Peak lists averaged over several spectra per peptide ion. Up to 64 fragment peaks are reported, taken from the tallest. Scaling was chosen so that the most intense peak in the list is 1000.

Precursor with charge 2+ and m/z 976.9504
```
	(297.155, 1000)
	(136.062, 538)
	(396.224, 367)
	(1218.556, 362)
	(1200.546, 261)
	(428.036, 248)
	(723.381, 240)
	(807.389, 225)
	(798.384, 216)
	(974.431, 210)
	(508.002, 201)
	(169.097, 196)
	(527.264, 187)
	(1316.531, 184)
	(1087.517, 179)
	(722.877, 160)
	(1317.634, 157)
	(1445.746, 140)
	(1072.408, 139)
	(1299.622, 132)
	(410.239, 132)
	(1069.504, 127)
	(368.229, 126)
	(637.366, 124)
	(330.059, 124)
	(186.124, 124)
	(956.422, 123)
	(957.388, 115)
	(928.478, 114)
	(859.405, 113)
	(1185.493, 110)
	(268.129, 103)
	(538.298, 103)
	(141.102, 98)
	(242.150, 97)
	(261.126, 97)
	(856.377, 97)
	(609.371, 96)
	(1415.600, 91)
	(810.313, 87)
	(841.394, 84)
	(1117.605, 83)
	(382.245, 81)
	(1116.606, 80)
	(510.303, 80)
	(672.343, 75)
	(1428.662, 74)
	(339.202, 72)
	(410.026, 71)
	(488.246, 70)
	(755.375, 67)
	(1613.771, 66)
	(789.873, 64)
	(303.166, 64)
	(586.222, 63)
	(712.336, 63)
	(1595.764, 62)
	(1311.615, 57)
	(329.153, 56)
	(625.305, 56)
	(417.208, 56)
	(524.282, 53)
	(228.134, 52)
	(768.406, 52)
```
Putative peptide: AGLPAQVMIDFSHANSS[Phospho]K (leaning, 70%); AGLPAQVMIDFSHANS[Phospho]SK (doubtful, 30%)
Same sequence; the site is what is uncertain.
Protein match: Phospho-2-dehydro-3-deoxyheptonate aldolase, Phe-sensitive (aroG, P0AB91); Residues: 256-273
Ion assignments (top candidate):
b3 242.150
int PAQ 297.155
y3-H3PO4 303.166
b4 339.202
a5 382.245
int PAQV 396.224
b5 410.239
y4-H3PO4 417.208
y5-H3PO4 488.246
a6 510.303
int PAQVM 527.264
b6 538.298
y5 586.222
a7 609.371
y6-H3PO4 625.305
b7 637.366
y7-H3PO4 712.336
b8 768.406
y15-H3PO4 2+ 807.389
y7 810.313
y15 2+ 856.377
y8-H3PO4 859.405
y8 957.388
y9-H3PO4 974.431
y9 1072.408
y10-H3PO4 1087.517
y10 1185.493
y11-H3PO4 1218.556
y11 1316.531
y12-H3PO4 1317.634
y12 1415.600
y15-H3PO4 1613.771

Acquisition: Organism of origin: Escherichia coli. The data were collected using HCD fragmentation.